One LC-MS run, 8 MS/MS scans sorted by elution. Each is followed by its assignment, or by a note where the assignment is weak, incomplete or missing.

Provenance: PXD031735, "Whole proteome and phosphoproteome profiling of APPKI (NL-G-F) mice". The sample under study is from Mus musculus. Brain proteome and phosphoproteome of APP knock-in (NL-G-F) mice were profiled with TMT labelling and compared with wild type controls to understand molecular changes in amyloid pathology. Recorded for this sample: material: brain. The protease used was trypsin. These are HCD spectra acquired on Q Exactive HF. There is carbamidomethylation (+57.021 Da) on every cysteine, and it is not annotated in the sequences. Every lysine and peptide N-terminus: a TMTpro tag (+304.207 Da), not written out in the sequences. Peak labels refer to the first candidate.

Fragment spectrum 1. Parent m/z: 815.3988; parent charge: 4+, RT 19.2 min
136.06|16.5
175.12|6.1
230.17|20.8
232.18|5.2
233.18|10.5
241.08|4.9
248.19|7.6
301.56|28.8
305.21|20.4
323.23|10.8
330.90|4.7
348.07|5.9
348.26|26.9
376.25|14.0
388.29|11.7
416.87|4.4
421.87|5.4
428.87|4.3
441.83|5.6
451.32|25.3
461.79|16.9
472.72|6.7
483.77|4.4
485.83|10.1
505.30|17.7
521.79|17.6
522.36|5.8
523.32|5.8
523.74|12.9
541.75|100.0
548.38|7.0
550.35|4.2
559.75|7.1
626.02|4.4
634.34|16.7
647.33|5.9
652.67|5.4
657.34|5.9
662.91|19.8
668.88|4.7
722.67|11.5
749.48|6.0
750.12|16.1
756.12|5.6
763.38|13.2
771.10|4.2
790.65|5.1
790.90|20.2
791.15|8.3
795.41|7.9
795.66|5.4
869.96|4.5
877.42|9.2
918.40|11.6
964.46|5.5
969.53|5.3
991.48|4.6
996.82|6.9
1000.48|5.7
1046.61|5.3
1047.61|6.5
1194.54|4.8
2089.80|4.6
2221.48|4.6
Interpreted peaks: 451.32 [y1 +K], 485.83 [y3(2+) +SK], 550.35 [y4(2+) +E], 662.91 [y6(2+) +PQ], 376.25 [b1 +A], 505.30 [b2 +E], 634.34 [b3 +E], 763.38 [b4 +E], 877.42 [b6 +GG], 964.46 [b7 +S], 969.53 [y12-98(2+)], 918.40 [b15-98(2+)], 348.26 [a1], 790.65 [parent-98(4+)], 305.21 [cleaved tag], 790.90 [parent-98(4+) M+1], 791.15 [parent-98(4+) M+2]
Rank 1: AEEEGGSEEEGSDRS(ph)PQESKK isolated at M+1
Assignment confidence: good, 85%
Also possible: AEEEGGSEEEGS(ph)DRSPQESKK isolated at M+1 [speculative, 10%]
Modified residues: phosphorylation on S15
Monoisotopic mass: 3256.5554 Da
Bond coverage: 10 of 20
Protein: Neurofilament medium polypeptide (Nefm, P08553)
Location: 709-729

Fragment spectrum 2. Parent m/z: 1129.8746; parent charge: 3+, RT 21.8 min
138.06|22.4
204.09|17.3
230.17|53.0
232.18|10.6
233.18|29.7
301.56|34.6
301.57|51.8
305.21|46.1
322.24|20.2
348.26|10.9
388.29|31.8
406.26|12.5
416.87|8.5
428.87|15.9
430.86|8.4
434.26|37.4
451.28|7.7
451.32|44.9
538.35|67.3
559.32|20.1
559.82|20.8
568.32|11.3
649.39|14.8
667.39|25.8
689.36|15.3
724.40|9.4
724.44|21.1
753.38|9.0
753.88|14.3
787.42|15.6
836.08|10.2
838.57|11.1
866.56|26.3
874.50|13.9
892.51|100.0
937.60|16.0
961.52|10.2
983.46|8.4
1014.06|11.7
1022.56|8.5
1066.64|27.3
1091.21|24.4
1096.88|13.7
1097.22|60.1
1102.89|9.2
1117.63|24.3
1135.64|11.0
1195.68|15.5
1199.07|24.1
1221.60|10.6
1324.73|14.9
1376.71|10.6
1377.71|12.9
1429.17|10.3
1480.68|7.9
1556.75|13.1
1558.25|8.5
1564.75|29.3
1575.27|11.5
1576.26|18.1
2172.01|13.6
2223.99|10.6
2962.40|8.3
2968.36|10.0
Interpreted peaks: 451.32 [y1 +K], 538.35 [y2 +S], 667.39 [y3 +E], 892.51 [y5 +PQ], 434.26 [b1 +E], 866.56 [b2 +K], 937.60 [b3 +A], 1066.64 [b4 +E], 1195.68 [b5 +E], 1324.73 [b6 +E], 2172.01 [b15], 649.39 [y3-18], 874.50 [y5-18], 961.52 [y6-98], 1117.63 [y7-98], 559.32 [y7-98(2+)], 1376.71 [y10-98], 753.38 [y11-98(2+)], 1199.07 [b17-98(2+)], 406.26 [a1], 838.57 [a2], 1096.88 [parent-98(3+)], 305.21 [cleaved tag], 559.82 [y7-98(2+) M+1], 753.88 [y11-98(2+) M+1], 1097.22 [parent-98(3+) M+1], 1377.71 [y10-98 M+1]
Rank 1: EKAEEEGGSEEEGSDRS(ph)PQESK isolated at M+1
Assignment confidence: firm, 99%
Also possible: none
Modified residues: phosphorylation on S17
Monoisotopic mass: 3385.5980 Da
Bond coverage: 11 of 21
Protein: Neurofilament medium polypeptide (Nefm, P08553)
Location: 707-728

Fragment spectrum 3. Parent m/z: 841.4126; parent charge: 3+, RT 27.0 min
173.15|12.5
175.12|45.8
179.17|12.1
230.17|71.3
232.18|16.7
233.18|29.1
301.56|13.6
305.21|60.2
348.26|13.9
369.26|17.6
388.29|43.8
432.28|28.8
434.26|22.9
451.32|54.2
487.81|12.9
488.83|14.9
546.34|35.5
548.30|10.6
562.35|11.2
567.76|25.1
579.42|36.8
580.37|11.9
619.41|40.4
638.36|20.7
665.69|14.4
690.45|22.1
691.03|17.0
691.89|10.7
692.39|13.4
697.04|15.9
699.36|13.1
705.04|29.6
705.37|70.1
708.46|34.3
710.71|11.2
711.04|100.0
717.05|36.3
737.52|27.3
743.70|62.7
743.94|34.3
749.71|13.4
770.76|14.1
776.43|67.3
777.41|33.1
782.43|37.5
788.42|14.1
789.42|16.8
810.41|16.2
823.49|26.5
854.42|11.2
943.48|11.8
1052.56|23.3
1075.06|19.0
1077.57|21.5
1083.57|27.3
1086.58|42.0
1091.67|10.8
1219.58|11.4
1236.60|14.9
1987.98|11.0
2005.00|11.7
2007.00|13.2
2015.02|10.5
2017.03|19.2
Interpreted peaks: no ion series assigned
Rank 1: no peptide assigned

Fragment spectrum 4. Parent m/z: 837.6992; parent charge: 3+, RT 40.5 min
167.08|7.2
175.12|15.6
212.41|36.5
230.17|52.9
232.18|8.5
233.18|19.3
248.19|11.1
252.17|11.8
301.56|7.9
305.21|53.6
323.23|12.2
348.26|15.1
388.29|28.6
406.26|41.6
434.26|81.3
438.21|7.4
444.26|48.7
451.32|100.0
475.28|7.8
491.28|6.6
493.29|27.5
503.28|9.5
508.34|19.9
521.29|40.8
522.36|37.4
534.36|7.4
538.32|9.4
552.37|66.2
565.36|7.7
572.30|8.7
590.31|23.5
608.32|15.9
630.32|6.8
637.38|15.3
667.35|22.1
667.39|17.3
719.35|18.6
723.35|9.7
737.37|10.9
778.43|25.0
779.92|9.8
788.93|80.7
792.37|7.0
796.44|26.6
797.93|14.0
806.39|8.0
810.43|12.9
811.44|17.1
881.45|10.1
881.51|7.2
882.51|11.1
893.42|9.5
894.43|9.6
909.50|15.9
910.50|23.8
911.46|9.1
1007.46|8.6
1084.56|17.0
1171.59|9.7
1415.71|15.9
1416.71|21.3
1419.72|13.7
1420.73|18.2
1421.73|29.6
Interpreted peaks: 451.32 [y1 +K], 522.36 [y2 +A], 637.38 [y3 +D], 881.45 [y5 +DE], 434.26 [b1 +E], 521.29 [b2 +S], 608.32 [b3 +S], 723.35 [b4 +D], 503.28 [b2-18], 590.31 [b3-18], 792.37 [b5-98], 893.42 [b6-98], 1007.46 [b7-98], 406.26 [a1], 493.29 [a2], 305.21 [cleaved tag]
Rank 1: ESSDS(ph)TNTT(ph)IEDEDAK isolated at M+1
Assignment confidence: tentative, 45%
Also possible: ESSDS(ph)TNT(ph)TIEDEDAK isolated at M+1 [speculative, 25%]; ESSDST(ph)NTT(ph)IEDEDAK isolated at M+1 [speculative, 10%]; ESSDSTNT(ph)T(ph)IEDEDAK isolated at M+1 [speculative, 5%]
Protein: Calcium/calmodulin-dependent protein kinase type II subunit beta (Camk2b, P28652)
Location: 393-408

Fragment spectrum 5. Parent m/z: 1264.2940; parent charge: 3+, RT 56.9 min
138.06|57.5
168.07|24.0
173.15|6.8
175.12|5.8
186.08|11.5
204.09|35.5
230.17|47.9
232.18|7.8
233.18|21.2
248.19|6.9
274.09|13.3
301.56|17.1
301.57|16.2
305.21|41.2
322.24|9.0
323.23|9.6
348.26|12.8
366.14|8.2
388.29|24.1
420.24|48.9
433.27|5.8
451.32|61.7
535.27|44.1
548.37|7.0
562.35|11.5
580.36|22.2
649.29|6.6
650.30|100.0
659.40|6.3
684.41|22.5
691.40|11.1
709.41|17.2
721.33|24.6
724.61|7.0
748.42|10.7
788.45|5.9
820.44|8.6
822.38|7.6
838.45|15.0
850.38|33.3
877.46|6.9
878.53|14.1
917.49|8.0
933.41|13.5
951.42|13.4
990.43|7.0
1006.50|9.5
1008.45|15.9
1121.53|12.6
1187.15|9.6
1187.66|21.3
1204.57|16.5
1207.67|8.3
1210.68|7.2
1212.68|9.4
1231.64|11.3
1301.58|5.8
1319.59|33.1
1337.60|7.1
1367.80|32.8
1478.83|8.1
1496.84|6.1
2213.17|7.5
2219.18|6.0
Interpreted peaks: 451.32 [y1 +K], 580.36 [y2 +E], 709.41 [y3 +E], 838.45 [y4 +E], 1367.80 [y6 +PK], 684.41 [y6(2+)], 1496.84 [y7 +E], 1187.15 [y12(2+)], 420.24 [b1 +D], 535.27 [b2 +D], 650.30 [b3 +D], 721.33 [b4 +A], 850.38 [b5 +E], 951.42 [b6 +T], 1008.45 [b7 +G], 1121.53 [b8 +L], 562.35 [y2-18], 691.40 [y3-18], 820.44 [y4-18], 1478.83 [y7-18], 933.41 [b6-18], 990.43 [b7-18], 1204.57 [b9-98], 1319.59 [b10-98], 822.38 [a5], 659.40 [int(EPK)], 748.42 [int(GEEK)], 788.45 [int(KEEP)], 917.49 [int(PKEEE)], 305.21 [cleaved tag], 1187.66 [y12(2+) M+1]
Rank 1: DDDAETGLT(ph)DGEEKEEPKEEEK isolated at M+1
Assignment confidence: firm, 99%
Also possible: none
Modified residues: phosphorylation on T9
Monoisotopic mass: 3788.8511 Da
Bond coverage: 15 of 21
Protein: Synaptotagmin-1 (Syt1, P46096)
Location: 120-141

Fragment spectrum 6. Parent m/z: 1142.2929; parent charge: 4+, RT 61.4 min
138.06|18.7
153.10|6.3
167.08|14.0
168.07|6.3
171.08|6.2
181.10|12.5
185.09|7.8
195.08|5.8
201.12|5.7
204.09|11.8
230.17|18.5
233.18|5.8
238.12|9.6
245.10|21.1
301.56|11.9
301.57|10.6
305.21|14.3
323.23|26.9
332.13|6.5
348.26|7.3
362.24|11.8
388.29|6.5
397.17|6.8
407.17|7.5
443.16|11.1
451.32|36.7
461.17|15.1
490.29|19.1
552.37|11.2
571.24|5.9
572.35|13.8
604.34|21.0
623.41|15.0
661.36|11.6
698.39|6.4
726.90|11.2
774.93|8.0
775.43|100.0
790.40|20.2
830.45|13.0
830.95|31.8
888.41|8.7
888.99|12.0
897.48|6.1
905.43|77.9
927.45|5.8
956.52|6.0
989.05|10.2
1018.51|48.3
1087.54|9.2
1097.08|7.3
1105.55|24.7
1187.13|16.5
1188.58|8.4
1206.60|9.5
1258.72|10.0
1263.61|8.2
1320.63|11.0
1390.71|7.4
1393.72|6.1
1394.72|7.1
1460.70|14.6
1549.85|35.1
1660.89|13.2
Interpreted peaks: no ion series assigned
Rank 1: unassigned

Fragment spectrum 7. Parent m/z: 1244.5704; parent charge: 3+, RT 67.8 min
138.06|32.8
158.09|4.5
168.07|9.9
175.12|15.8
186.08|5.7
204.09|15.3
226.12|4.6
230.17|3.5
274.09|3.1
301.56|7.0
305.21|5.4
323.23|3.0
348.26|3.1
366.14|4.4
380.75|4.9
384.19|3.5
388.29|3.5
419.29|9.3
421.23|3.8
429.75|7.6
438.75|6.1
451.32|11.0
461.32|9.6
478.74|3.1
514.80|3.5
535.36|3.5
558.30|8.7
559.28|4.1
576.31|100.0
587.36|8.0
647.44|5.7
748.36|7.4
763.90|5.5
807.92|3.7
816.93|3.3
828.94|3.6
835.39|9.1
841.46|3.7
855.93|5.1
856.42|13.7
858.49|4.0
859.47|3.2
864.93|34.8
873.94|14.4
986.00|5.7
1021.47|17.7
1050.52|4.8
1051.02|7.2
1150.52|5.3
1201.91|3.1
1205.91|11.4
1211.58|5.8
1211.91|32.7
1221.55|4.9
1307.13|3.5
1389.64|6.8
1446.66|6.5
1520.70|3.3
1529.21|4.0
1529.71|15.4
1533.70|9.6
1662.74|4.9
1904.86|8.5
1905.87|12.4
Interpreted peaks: 175.12 [y1 +R], 576.31 [y6], 748.36 [y8 +GD], 835.39 [y9 +S], 1021.47 [y10 +W], 1150.52 [y11 +E], 1221.55 [y12 +A], 1389.64 [y14 +PA], 1446.66 [y15 +G], 1533.70 [y16 +S], 1662.74 [y17 +E], 1904.86 [y19 +LE], 461.32 [b1 +R], 478.74 [b5(2+)], 158.09 [y1-17], 558.30 [y6-18], 559.28 [y6-17], 587.36 [b3-98], 858.49 [b5-98], 429.75 [b5-98(2+)], 514.80 [b7-98(2+)], 763.90 [b12-98(2+)], 864.93 [b14-98(2+)], 986.00 [b16-98(2+)], 1050.52 [b17-98(2+)], 1529.21 [b27-98(2+)], 1211.58 [parent-98(3+)], 226.12 [int(PQ)], 305.21 [cleaved tag], 1051.02 [b17-98(2+) M+1], 1211.91 [parent-98(3+) M+1], 1529.71 [b27-98(2+) M+1], 1905.87 [y19 M+1]
Rank 1: RGS(ph)RDVAGPQSESDLEESGPAAEWSGDGSGSLR isolated at M+1
Assignment confidence: firm, 98%
Also possible: none
Modified residues: phosphorylation on S3
Monoisotopic mass: 3729.6829 Da
Bond coverage: 14 of 32
Protein: Kinesin light chain 2 (Klc2, O88448)
Location: 503-535

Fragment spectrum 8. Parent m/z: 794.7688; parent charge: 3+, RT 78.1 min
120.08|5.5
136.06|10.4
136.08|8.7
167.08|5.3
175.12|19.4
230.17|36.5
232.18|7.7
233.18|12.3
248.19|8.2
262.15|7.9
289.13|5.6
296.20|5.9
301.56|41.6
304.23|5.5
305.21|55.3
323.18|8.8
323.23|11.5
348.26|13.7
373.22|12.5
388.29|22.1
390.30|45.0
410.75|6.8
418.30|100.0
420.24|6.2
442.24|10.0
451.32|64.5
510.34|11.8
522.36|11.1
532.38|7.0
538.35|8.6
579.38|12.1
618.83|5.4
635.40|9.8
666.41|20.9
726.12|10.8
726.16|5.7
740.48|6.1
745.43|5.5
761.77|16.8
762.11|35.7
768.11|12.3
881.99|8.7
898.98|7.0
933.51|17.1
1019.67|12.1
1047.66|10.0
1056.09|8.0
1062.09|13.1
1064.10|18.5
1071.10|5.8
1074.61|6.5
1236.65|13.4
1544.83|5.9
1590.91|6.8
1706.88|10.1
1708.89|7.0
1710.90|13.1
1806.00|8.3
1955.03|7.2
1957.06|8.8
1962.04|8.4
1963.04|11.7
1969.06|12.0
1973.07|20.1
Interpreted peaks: 451.32 [y1 +K], 522.36 [y2 +A], 579.38 [y3 +G], 666.41 [y4 +S], 1236.65 [y11], 618.83 [y11(2+)], 418.30 [b1 +L], 933.51 [y17-98(2+)], 740.48 [b4-98], 1047.66 [b7-98], 745.43 [b13-98(2+)], 390.30 [a1], 761.77 [parent-98(3+)], 305.21 [cleaved tag], 762.11 [parent-98(3+) M+1]
Rank 1: LPS(ph)RPPLPGSGGSQSGAK isolated at M+1
Assignment confidence: good, 90%
Also possible: none
Modified residues: phosphorylation on S3
Monoisotopic mass: 2380.2761 Da
Bond coverage: 6 of 17
Protein: Protein phosphatase methylesterase 1 (Ppme1, Q8BVQ5)
Location: 13-30